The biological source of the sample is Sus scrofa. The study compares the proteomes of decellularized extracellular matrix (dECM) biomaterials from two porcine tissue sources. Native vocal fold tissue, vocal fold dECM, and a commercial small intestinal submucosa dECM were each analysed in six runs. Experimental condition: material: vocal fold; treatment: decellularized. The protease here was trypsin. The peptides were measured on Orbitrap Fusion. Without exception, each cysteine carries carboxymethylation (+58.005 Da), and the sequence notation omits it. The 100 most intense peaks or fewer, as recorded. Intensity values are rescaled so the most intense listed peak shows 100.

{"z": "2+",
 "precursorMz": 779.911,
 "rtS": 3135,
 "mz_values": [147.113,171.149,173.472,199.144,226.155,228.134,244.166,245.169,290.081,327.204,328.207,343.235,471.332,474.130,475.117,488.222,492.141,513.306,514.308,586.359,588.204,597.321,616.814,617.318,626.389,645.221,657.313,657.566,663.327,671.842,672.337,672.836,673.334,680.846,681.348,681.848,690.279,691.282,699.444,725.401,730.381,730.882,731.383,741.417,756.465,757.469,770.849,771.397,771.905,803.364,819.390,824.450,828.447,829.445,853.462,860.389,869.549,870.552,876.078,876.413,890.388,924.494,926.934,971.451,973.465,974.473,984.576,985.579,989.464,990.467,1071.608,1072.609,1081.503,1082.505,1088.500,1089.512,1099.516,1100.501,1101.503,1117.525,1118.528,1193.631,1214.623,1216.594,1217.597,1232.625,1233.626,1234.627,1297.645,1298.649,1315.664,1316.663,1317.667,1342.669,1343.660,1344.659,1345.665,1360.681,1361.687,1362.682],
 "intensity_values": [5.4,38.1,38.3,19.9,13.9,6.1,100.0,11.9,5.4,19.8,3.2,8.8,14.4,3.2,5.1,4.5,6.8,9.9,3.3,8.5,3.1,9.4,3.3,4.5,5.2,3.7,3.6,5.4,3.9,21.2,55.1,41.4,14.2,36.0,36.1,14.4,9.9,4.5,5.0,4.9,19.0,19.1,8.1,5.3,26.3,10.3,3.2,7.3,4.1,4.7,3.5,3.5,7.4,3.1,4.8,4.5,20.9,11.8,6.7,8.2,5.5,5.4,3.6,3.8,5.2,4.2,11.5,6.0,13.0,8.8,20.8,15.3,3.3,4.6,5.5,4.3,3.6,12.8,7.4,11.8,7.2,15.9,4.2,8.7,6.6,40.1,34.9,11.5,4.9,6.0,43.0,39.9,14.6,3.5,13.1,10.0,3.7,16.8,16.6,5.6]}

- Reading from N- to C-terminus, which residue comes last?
  K = lysine.

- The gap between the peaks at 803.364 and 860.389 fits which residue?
  The difference is 57.025, which corresponds to glycine (G), residue mass 57.021.

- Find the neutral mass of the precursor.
  Applying (m/z − 1.00728) × 2 yields 1557.807 Da.

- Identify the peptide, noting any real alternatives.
  VVQCSDLGLDKVPK
Est. probability: 99%

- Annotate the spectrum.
  147.113 y1
171.149 a2
199.144 b2
226.155 y2-H2O
228.134 internal VQ
244.166 y2
245.169 y2 isotope
290.081 internal QC
327.204 b3
328.207 b3 isotope
343.235 y3
471.332 y4
488.222 b4
492.141 internal QCSD
586.359 y5
616.814 y11(2+)
617.318 y11(2+) isotope
671.842 y12-H2O(2+)
672.337 y12-NH3(2+)
672.836 y12-NH3(2+) isotope
673.334 y12-NH3(2+) 2nd isotope
680.846 y12(2+)
681.348 y12(2+) isotope
681.848 y12(2+) 2nd isotope
690.279 b6
691.282 b6 isotope
699.444 y6
730.381 y13(2+)
730.882 y13(2+) isotope
731.383 y13(2+) 2nd isotope
756.465 y7
757.469 y7 isotope
771.397 p-NH3(2+)
771.905 p-NH3(2+) isotope
803.364 b7
860.389 b8
869.549 y8
870.552 y8 isotope
973.465 b9
974.473 b9 isotope
984.576 y9
985.579 y9 isotope
1071.608 y10
1072.609 y10 isotope
1088.500 b10
1089.512 b10 isotope
1214.623 y11-H2O
1216.594 b11
1217.597 b11 isotope
1232.625 y11
1233.626 y11 isotope
1234.627 y11 2nd isotope
1297.645 b12-H2O
1298.649 b12-H2O isotope
1315.664 b12
1316.663 b12 isotope
1317.667 b12 2nd isotope
1342.669 y12-H2O
1343.660 y12-NH3
1344.659 y12-NH3 isotope
1345.665 y12-NH3 2nd isotope
1360.681 y12
1361.687 y12 isotope
1362.682 y12 2nd isotope